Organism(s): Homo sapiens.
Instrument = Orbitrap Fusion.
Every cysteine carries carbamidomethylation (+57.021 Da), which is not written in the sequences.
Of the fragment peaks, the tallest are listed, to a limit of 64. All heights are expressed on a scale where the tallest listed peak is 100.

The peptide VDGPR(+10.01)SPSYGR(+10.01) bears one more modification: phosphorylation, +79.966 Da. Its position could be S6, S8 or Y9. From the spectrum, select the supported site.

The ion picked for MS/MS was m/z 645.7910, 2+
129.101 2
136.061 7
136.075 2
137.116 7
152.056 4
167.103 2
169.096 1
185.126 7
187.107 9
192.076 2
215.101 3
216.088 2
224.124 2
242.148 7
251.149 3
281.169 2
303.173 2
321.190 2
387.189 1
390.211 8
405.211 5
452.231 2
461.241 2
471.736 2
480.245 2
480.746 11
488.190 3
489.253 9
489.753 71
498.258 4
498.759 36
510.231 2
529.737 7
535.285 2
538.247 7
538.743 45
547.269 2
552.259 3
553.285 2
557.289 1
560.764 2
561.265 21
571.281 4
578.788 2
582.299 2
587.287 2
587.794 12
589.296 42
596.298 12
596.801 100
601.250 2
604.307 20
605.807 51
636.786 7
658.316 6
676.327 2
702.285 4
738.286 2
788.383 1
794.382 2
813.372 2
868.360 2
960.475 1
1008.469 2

ion(s): y5 at 589.296 and b6 at 702.285 | fits: S6 | does not fit: S8. The ion evidence from y3 at 405.211, y5 at 589.296 and b6 at 702.285 matches a modified S6 and not a modification on Y9. Assigned site S6: VDGPR(+10.01)S(+79.97)PSYGR(+10.01).

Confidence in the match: 99%
Assignments:
imm. Y: 136.075
y1: 185.126
a2: 187.107
b2: 215.101
y2: 242.148
internal GPR(+10.01): 321.190
y3: 405.211
y8-H3PO4(2+): 461.241
internal GPR(+10.01)S(+79.97): 488.190
y9-H3PO4(2+): 489.753
y8(2+): 510.231
y9-H2O(2+): 529.737
b5: 535.285
y9(2+): 538.743
y10-H3PO4(2+): 547.269
y5-H2O: 571.281
y5: 589.296
precursor-H3PO4(2+): 596.801
b6-H3PO4: 604.307
precursor-H2O(2+): 636.786
y6-H3PO4: 658.316
b6: 702.285
y6-H2O: 738.286
b8-H3PO4: 788.383
b8-H2O: 868.360
b10-H3PO4: 1008.469